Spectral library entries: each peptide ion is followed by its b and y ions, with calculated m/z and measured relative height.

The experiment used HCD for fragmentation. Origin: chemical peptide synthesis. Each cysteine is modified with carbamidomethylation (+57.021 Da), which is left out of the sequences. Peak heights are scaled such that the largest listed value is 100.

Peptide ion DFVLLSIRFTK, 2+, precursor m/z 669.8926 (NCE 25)
147.113	27	y(1)
263.103	71	b(2)
362.171	100	b(3)
395.229	8	y(3)
475.255	43	b(4)
489.311	38	y(8)++
538.845	45	y(9)++
588.339	8	b(5)
612.379	22	y(10)++
664.414	22	y(5)
751.446	77	y(6)
864.530	82	y(7)
944.556	11	b(8)
977.614	70	y(8)
1076.683	9	y(9)
1192.672	17	b(10)

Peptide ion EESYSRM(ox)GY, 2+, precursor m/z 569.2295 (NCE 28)
182.081	11	y(1)
239.103	12	y(2)
259.092	21	b(2)
315.139	1	y(5)++
346.124	5	b(3)
386.138	7	y(3)
396.671	13	y(6)++
440.187	14	y(7)++
504.708	1	y(8)++
509.188	1	b(4)
542.239	24	y(4)
629.271	100	y(5)
752.321	3	b(6)
792.334	28	y(6)
879.367	70	y(7)
899.356	2	b(7)
956.378	3	b(8)
1008.409	3	y(8)

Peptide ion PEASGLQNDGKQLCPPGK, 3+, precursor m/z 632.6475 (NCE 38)
147.113	11	y(1)
204.134	7	y(2)
227.103	35	b(2)
298.140	15	b(3)
301.187	44	y(3)
398.240	100	y(4)
442.193	5	b(5)
555.277	5	b(6)
558.270	17	y(5)
607.303	2	y(11)++
613.294	5	b(12)++
671.354	6	y(6)
683.336	3	b(7)
756.385	3	y(14)++
797.379	2	b(8)
799.413	7	y(7)
799.901	3	y(15)++
835.420	4	y(16)++
984.530	5	y(9)
1099.556	3	y(10)
1213.599	6	y(11)

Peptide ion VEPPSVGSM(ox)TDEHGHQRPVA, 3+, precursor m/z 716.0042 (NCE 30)
229.118	56	b(2)
286.176	8	y(3)
354.201	8	y(6)++
382.712	8	y(7)++
442.277	10	y(4)
451.241	26	y(8)++
515.763	37	y(9)++
570.336	11	y(5)
707.395	11	y(6)
764.416	22	y(7)
769.344	51	y(14)++
818.878	23	y(15)++
862.394	43	y(16)++
901.475	9	y(8)
910.921	100	y(17)++
959.447	100	y(18)++

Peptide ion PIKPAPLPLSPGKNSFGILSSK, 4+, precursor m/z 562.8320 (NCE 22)
147.113	1	y(1)
211.144	7	b(2)
234.145	1	y(2)
302.694	6	b(6)++
321.177	2	y(3)
339.239	2	b(3)
359.237	76	b(7)++
407.763	16	b(8)++
412.231	4	y(12)+++
419.737	1	y(8)++
432.939	1	b(13)+++
434.261	3	y(4)
441.242	2	y(13)+++
464.305	18	b(9)++
476.759	1	y(9)++
478.937	1	y(14)+++
499.964	3	b(15)+++
507.329	4	b(5)
507.821	17	b(10)++
511.287	100	y(15)+++
547.345	1	y(5)
548.982	3	y(16)+++
548.987	3	b(16)+++
569.317	2	y(11)++
581.333	4	y(17)+++
584.858	1	b(12)++
604.366	9	y(6)
604.382	9	b(6)
617.843	33	y(12)++
637.363	2	y(19)+++
648.906	2	b(13)++
661.359	36	y(13)++
680.061	5	y(20)+++
717.466	31	b(7)
717.756	1	y(21)+++
717.901	15	y(14)++
749.443	8	b(15)++
751.435	2	y(7)
766.428	72	y(15)++
822.970	3	y(16)++
822.977	3	b(16)++
851.488	1	b(17)++
927.603	1	b(9)
952.510	1	y(9)
1014.635	1	b(10)
1234.679	1	y(12)

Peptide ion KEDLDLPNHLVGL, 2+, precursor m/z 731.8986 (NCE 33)
132.102	2	y(1)
189.123	6	y(2)
258.145	6	b(2)
288.192	4	y(3)
373.172	9	b(3)
401.276	1	y(4)
406.213	1	b(7)++
486.256	6	b(4)
531.764	100	b(9)++
538.335	5	y(5)
588.306	34	b(10)++
601.283	15	b(5)
637.841	13	b(11)++
652.378	1	y(6)
666.351	4	b(12)++
714.367	18	b(6)
749.430	11	y(7)
811.420	1	b(7)
862.515	5	y(8)
925.463	31	b(8)
977.541	2	y(9)
1062.521	10	b(9)
1090.625	1	y(10)
1175.605	3	b(10)
1205.652	2	y(11)
1334.695	1	y(12)

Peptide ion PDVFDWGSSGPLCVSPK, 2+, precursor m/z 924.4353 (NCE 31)
147.113	8	y(1)
213.087	82	b(2)
244.166	34	y(2)
312.155	86	b(3)
331.198	39	y(3)
430.266	10	y(4)
459.224	19	b(4)
574.251	64	b(5)
590.297	19	y(5)
703.381	2	y(6)
760.330	15	b(6)
800.433	16	y(7)
817.352	8	b(7)
857.455	27	y(8)
904.384	4	b(8)
944.487	29	y(9)
991.416	3	b(9)
1031.519	30	y(10)
1048.437	3	b(10)
1088.541	100	y(11)
1258.574	4	b(12)
1274.620	59	y(12)
1389.647	44	y(13)
1517.673	4	b(14)
1536.715	29	y(14)
1604.705	2	b(15)
1635.784	3	y(15)
1750.811	2	y(16)

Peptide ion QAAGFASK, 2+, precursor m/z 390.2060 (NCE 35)
147.113	100	y(1)
234.145	75	y(2)
305.182	34	y(3)
452.250	14	y(4)
509.272	43	y(5)
580.309	19	y(6)

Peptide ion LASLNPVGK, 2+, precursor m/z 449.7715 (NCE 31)
147.113	19	y(1)
185.128	41	b(2)
204.134	14	y(2)
272.160	8	b(3)
400.255	43	y(4)
514.298	26	y(5)
627.382	10	y(6)
714.414	100	y(7)
785.452	48	y(8)

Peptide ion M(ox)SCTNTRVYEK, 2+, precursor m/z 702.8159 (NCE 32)
147.113	100	y(1)
483.710	31	b(8)++
585.782	60	y(9)++
629.298	51	y(10)++
909.479	28	y(7)
966.413	34	b(8)
1010.527	47	y(8)
1170.557	53	y(9)
1257.589	58	y(10)

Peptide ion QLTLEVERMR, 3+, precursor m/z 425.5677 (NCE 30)
175.119	9	y(1)
231.634	5	y(3)++
242.150	2	b(2)
296.155	2	y(4)++
306.159	1	y(2)
345.689	22	y(5)++
410.211	43	y(6)++
462.261	2	y(3)
466.753	42	y(7)++
517.277	100	y(8)++
550.792	1	b(9)++
573.819	14	y(9)++
591.303	1	y(4)
819.414	1	y(6)

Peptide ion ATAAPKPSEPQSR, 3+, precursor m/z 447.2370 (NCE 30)
173.092	45	b(2)
175.119	29	y(1)
244.129	25	b(3)
244.135	25	y(4)++
400.698	19	y(7)++
464.746	13	y(8)++
487.262	36	y(4)
513.272	55	y(9)++
548.791	35	y(10)++
584.309	47	y(11)++
800.390	100	y(7)

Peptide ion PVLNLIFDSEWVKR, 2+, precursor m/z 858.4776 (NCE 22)
175.119	27	y(1)
197.128	24	b(2)
303.214	14	y(2)
310.213	21	b(3)
402.282	6	y(3)
424.255	25	b(4)
537.340	61	b(5)
588.362	16	y(4)
650.424	55	b(6)
703.875	21	y(11)++
760.417	95	y(12)++
797.492	17	b(7)
804.436	75	y(6)
809.951	11	y(13)++
912.519	44	b(8)
919.463	35	y(7)
1066.532	100	y(8)
1128.594	9	b(10)
1179.616	74	y(9)
1292.700	21	y(10)
1314.673	4	b(11)
1406.743	18	y(11)
1413.741	15	b(12)
1519.827	15	y(12)
1541.836	9	b(13)

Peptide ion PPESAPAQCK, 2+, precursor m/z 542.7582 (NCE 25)
147.113	12	y(1)
302.150	4	y(5)++
307.143	14	y(2)
324.155	5	b(3)
482.225	10	b(5)
494.232	100	y(9)++
603.292	18	y(5)
761.361	8	y(7)
778.373	17	b(8)
890.404	12	y(8)
938.404	7	b(9)
987.456	21	y(9)